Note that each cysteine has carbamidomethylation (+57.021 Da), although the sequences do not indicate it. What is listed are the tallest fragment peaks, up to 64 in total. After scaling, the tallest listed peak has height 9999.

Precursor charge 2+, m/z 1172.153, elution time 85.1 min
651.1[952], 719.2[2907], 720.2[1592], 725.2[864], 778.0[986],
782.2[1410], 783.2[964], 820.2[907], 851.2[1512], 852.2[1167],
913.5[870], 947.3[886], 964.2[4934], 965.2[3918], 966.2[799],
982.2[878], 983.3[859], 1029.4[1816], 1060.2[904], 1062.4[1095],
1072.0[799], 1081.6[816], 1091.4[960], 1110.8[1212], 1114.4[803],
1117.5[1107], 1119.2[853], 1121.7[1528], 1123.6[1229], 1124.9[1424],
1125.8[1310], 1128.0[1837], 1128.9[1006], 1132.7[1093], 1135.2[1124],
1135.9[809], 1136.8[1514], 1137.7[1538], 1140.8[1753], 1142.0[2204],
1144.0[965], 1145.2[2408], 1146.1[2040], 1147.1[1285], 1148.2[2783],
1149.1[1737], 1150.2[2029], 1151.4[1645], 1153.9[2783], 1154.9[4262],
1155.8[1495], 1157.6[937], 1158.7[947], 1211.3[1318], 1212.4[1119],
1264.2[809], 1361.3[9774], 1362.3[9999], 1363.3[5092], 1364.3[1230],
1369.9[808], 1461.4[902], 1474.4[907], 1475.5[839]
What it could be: none found
Measured neutral mass: 2342.291 Da

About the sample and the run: Proteins were subjected to digestion with trypsin. Peptide fragmentation: CID. Low-resolution MS/MS; allow 0.5 m/z on fragment masses.